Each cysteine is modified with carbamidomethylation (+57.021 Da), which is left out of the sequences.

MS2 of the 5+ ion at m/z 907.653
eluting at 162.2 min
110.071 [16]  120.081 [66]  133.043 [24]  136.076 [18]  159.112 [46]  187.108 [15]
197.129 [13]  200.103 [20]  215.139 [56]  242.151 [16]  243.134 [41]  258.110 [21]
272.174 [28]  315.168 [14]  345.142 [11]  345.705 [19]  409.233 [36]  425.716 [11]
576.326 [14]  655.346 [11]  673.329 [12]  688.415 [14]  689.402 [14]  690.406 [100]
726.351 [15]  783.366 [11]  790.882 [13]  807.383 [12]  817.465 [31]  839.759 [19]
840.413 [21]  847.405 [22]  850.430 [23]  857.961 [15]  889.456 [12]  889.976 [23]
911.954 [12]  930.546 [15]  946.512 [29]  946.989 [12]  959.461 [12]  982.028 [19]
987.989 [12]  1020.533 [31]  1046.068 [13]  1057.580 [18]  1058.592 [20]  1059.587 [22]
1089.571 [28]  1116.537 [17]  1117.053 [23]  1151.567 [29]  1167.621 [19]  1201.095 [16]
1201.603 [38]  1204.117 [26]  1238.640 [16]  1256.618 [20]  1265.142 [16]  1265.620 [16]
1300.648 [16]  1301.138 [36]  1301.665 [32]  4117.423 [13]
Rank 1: unknown

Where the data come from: Sample origin: Homo sapiens. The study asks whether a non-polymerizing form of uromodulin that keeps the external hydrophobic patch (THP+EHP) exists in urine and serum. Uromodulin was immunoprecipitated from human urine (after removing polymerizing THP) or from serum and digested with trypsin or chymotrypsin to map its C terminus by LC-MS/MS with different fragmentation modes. Recorded for this sample: material: urine; method: Orbitrap Exploris 480, FAIMS 3 compensation voltages, 180 min gradient. For digestion, trypsin was used. These are HCD spectra.